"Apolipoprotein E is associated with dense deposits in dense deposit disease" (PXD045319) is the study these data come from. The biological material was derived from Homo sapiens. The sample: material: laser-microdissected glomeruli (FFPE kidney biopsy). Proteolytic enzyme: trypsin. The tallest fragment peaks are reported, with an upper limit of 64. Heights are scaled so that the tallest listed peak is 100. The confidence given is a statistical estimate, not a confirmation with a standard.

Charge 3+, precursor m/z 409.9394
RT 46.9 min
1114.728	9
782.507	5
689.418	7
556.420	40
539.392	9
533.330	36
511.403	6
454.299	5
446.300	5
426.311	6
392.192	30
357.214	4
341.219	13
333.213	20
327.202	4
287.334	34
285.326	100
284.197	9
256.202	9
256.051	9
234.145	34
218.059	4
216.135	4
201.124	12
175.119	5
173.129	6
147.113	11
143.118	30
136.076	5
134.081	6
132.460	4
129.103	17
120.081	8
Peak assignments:
mz,ion
147.113,y1
234.145,y2
333.213,y3
446.300,y4
533.330,y5
1114.728,y10
284.197,b2
454.299,b4
782.507,b7
129.103,y1-H2O
216.135,y2-H2O
256.202,a2
341.219,int. K(ac)LG
143.118,immonium K(ac)
Interpretation: IK(ac)LGLKSLVSK
P(correct): 40%
Other possibilities: (ac)-IKLGLKSLVSK (35%); IK(ac)LGIKSLVSK (10%); IKLGLK(ac)SLVSK (5%)